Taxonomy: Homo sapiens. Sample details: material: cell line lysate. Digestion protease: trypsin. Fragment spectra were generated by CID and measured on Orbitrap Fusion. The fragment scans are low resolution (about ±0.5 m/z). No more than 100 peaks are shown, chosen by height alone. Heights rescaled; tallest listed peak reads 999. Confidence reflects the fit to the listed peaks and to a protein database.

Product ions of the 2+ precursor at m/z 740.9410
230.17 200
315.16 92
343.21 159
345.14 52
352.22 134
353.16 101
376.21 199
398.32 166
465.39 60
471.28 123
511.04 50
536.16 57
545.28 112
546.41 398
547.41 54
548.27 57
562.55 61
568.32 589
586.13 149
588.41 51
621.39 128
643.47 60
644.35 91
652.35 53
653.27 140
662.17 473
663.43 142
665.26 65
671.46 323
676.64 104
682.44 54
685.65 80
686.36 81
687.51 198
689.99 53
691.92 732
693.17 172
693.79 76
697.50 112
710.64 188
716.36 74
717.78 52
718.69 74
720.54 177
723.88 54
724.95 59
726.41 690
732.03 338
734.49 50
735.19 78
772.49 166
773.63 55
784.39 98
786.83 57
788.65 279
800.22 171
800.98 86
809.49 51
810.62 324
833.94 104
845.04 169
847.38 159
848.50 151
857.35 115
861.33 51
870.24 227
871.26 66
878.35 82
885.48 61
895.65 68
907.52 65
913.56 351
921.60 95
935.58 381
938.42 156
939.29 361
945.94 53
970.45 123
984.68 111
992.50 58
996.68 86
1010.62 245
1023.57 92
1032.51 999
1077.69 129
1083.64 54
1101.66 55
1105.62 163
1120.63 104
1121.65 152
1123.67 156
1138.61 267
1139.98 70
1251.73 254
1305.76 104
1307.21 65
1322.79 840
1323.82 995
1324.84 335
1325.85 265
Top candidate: unidentified
Measured neutral mass: 1479.867 Da